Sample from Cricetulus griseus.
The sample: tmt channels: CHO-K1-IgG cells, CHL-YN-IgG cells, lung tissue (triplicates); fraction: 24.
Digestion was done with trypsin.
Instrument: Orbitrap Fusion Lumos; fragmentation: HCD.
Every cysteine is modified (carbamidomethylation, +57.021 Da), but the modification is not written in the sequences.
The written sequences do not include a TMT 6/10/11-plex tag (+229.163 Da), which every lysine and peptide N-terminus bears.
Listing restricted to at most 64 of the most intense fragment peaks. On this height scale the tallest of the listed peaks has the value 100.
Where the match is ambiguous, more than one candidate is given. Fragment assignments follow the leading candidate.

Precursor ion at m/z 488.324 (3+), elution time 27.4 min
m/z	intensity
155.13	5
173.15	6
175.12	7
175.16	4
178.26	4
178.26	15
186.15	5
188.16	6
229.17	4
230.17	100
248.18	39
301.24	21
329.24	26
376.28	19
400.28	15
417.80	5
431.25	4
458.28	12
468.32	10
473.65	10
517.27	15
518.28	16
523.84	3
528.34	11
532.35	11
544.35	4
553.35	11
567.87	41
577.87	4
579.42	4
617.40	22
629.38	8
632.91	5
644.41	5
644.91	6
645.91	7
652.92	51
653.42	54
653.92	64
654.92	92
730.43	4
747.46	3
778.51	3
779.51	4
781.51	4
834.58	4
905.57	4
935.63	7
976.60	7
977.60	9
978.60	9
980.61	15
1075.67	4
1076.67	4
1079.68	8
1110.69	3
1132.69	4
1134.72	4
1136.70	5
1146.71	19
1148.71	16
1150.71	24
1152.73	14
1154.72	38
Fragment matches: 376.28 y(1), 834.58 y(3), 417.80 y(3)(2+), 935.63 y(4), 468.32 y(4)(2+), 532.35 y(5)(2+), 1134.72 y(6), 567.87 y(6)(2+), 329.24 b(1), 400.28 b(2), 528.34 b(3), 629.38 b(4), 730.43 b(5), 544.35 b(6)(2+), 523.84 y(5)-NH3(2+), 301.24 a(1), 230.17 cleaved tag
Candidate: VAQTTKK, probability 99%
Modifications: only the fixed ones
Calculated mass: 1461.9487 Da
Share of listed intensity explained: 30%
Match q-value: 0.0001
Measured neutral mass: 1461.950 Da